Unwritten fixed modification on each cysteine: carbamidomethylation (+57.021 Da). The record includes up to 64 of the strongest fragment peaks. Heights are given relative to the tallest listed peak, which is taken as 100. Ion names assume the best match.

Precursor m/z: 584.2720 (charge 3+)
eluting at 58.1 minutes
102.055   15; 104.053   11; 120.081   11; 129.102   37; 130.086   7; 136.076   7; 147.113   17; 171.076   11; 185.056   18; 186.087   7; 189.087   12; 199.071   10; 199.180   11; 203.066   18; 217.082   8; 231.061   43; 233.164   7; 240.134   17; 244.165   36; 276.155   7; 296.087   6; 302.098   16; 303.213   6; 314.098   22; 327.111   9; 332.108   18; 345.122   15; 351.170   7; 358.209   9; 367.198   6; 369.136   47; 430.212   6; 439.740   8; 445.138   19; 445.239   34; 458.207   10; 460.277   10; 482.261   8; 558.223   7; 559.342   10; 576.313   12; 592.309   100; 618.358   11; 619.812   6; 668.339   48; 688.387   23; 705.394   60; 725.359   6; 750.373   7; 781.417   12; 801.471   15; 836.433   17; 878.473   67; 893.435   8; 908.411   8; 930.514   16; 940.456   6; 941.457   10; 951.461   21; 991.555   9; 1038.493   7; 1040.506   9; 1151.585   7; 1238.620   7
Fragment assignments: 147.113 y1 +K | 303.213 y2 +R | 618.358 y5 +SID | 781.417 y6 +Y | 878.473 y7 +P | 439.740 y7^2 | 991.555 y8 +L | 1151.585 y9 +C | 1238.620 y10 +S | 619.812 y10^2 | 668.339 y11^2 +P | 725.359 y12^2 +N | 231.061 b2 +DD | 302.098 b3 +A | 129.102 y1-H2O | 130.086 y1-NH3 | 203.066 a2 | 327.111 int PSC-H2O | 345.122 int PSC | 458.207 int PSCL | 136.076 immonium Y
Possible sequences: {"DDANPSCLPYSIDRK": "99%"}
Molecular formula: C73H115N21O27S
Calculated monoisotopic mass: 1749.7992 Da
Matched intensity: 34%
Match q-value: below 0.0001
Measured neutral mass: 1749.794 Da
Probable co-eluting peptide: ESDMLFSNPK, 2+, precursor 584.27. Ions: 217.082 b2 | 244.165 y2 | 332.108 b3 | 358.209 y3 | 445.239 y4 | 592.309 y5 | 705.394 y6 | 836.433 y7 | 951.461 y8 | 1038.493 y9

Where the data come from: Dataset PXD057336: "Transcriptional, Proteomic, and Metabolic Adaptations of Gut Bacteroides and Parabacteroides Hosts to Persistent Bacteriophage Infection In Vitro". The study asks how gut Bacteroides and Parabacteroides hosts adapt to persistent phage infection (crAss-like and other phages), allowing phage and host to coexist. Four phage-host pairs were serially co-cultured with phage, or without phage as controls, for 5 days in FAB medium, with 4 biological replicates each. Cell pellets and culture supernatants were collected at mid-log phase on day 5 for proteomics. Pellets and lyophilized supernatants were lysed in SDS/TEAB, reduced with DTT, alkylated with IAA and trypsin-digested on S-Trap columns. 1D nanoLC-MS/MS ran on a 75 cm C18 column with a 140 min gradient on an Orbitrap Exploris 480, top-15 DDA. Digestion protease: trypsin. Spectra were acquired by HCD fragmentation; the instrument was Orbitrap Exploris 480.